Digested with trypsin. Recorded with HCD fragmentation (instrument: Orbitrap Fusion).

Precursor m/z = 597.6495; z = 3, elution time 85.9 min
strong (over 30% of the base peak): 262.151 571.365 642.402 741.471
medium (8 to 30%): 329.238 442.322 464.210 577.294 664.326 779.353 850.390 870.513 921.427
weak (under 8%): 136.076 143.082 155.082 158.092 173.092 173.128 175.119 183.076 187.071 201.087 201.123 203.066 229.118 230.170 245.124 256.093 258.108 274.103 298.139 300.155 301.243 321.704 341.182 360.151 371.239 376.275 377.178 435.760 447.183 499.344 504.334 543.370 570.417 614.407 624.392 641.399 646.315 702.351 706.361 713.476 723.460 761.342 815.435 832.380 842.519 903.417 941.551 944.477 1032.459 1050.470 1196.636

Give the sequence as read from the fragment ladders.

Precursor at m/z 597.6495 and 3+, hence neutral mass 1789.927 Da.

y ladder from the C-terminus, baseline water + proton = 19.018:
y1 175.119: +156.101 = R
y2 262.151: +87.032 = S
y3 377.178: +115.027 = D
y4 464.210: +87.032 = S
y5 577.294: +113.084 = L/I
y6 664.326: +87.032 = S
y7 779.353: +115.027 = D
y8 850.390: +71.037 = A
y9 921.427: +71.037 = A
y10 1050.470: +129.043 = E
MH+ exceeds the last y ion by 740.46, corresponding to a stretch of undetermined residues

b ions, from the N-terminus, starting at a proton (1.007):
b1 329.238: +328.231 = V with the terminal +229.16
b2 442.322: +113.084 = L/I
b3 571.365: +129.043 = E
b4 642.402: +71.037 = A
b5 741.471: +99.069 = V
b6 870.513: +129.042 = E
b7 941.551: +71.038 = A

matched_peptide = (+229.16)-VLEAVEAADSISDSR; calculated_mass = 1789.926 Da. The mass differences alone cannot distinguish L from I.

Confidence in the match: almost certain, 99%
Assignments:
ion	m/z
internal AA	143.082
y1-NH3	158.092
internal EA-CO	173.092
internal SI-CO	173.128
y1	175.119
internal EA-H2O	183.076
internal AD	187.071
internal EA	201.087
internal SI	201.123
internal DS	203.066
internal VE	229.118
cleaved tag	230.170
y2-NH3	245.124
internal ADS-H2O	256.093
internal AAD	258.108
y2	262.151
internal ADS	274.103
internal EAV	300.155
a1	301.243
b1	329.238
y3-NH3	360.151
y3	377.178
b2	442.322
y4-NH3	447.183
y4	464.210
a3	543.370
b3	571.365
y5	577.294
a4	614.407
b4-H2O	624.392
b4	642.402
y6-H2O	646.315
y6	664.326
a5	713.476
b5-H2O	723.460
b5	741.471
y7-H2O	761.342
y7	779.353
y8-H2O	832.380
a6	842.519
y8	850.390
b6	870.513
y9-H2O	903.417
y9	921.427
b7	941.551
y10-H2O	1032.459
y10	1050.470
b10-H2O	1196.636